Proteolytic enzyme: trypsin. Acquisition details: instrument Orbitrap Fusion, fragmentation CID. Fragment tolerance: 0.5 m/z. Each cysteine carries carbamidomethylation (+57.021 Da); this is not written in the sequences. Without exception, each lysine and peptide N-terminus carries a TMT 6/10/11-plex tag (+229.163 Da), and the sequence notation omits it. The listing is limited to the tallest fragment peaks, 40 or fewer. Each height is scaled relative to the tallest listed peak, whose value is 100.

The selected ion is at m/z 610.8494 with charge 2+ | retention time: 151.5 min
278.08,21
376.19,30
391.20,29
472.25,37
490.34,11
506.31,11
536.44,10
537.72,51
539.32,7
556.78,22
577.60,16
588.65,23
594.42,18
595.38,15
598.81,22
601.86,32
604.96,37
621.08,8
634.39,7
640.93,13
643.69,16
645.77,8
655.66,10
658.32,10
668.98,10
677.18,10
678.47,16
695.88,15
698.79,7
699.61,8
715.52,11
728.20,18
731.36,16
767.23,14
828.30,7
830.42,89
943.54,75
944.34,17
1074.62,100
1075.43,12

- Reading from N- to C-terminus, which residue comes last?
  Residue: glutamine (Q).

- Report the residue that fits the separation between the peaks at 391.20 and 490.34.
  Here the gap is 99.14, a match for valine (V) with its residue mass of 99.07.

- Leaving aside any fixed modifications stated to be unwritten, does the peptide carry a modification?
  None.

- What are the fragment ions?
  278.08 y(2) | 391.20 y(3) | 490.34 y(4) | 506.31 b(2) | 601.86 precursor-H2O++ | 658.32 y(6) | 731.36 b(5) | 828.30 y(8) | 830.42 b(6) | 943.54 b(7) | 1074.62 b(8) | 1075.43 b(8) isotope

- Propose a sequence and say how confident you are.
  1) YLGPAVLMQ (prob. 0.99)

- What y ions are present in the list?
  y2, y3, y4, y6 and y8.